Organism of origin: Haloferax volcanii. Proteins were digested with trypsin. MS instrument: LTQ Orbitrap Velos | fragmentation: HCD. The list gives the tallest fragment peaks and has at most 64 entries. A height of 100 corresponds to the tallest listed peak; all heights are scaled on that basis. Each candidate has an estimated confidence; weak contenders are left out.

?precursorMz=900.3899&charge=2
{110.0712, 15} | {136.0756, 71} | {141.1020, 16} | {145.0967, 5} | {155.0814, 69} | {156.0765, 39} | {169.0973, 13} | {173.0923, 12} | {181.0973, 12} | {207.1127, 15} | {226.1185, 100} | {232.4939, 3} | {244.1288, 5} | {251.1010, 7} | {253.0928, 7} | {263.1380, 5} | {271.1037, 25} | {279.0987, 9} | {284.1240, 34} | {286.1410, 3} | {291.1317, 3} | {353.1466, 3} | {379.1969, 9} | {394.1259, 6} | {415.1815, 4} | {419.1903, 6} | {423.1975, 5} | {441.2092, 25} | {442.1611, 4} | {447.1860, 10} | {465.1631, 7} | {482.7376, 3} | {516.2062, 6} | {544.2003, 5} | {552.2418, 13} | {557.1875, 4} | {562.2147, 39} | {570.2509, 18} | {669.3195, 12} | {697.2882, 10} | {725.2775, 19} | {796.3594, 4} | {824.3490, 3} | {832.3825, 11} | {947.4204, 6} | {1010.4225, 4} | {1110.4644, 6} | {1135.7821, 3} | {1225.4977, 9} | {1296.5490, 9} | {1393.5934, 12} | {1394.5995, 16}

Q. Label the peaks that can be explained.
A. 156.0765 y1, 271.1037 y2, 441.2092 y4, 570.2509 y5, 669.3195 y6, 832.3825 y7, 1110.4644 y9, 1225.4977 y10, 1393.5934 y12, 173.0923 b2, 244.1288 b3, 253.0928 y2-H2O, 423.1975 y4-H2O, 552.2418 y5-H2O, 155.0814 b2-H2O, 226.1185 b3-H2O, 145.0967 a2, 141.1020 int(PA-CO), 169.0973 int(PA), 251.1010 int(DY-CO), 263.1380 int(YV), 279.0987 int(DY), 284.1240 int(PAD), 286.1410 int(VEG), 394.1259 int(DYD), 415.1815 int(EGLD), 442.1611 int(YDY), 447.1860 int(YPAD), 465.1631 int(ADYD), 557.1875 int(DYDY), 562.2147 int(PADYD), 725.2775 int(PADYDY), 110.0712 imm H, 136.0756 imm Y, 1394.5995 y12 M+1

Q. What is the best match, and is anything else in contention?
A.
1. ATAYPADYDYVEGLDH 0.99

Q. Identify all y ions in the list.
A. y1, y2, y4, y5, y6, y7, y9, y10 and y12.

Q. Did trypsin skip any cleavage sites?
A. None were missed.

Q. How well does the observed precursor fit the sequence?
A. Error in ppm: -1.9 (calculated m/z 900.3916).

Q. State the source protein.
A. DUF309 domain-containing protein (FQA18_10130, A0A558GAH2), residues 146 to 161.